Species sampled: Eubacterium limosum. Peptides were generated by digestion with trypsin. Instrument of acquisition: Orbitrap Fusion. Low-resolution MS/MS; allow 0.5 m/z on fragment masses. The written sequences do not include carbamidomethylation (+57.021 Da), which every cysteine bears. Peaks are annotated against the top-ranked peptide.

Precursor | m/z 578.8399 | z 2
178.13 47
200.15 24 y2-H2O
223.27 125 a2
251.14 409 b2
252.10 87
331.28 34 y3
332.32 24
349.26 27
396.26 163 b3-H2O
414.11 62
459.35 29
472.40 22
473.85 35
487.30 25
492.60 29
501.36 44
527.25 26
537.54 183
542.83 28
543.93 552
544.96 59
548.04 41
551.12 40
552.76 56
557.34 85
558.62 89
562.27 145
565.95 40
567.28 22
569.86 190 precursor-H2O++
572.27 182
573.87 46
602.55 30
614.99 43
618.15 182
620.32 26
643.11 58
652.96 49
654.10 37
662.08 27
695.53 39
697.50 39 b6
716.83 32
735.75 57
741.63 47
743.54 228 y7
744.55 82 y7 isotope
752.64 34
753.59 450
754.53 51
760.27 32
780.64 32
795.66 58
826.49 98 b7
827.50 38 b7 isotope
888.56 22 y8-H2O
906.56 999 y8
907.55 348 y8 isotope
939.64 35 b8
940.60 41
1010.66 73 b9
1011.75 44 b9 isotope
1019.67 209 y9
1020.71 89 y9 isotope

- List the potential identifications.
  HLYGLLELAK
Confidence: secure, 99%

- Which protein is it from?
  2,3-bisphosphoglycerate-independent phosphoglycerate mutase (gpmI, A0AAC9QRA7), residues 128 to 137.

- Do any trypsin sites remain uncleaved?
  None.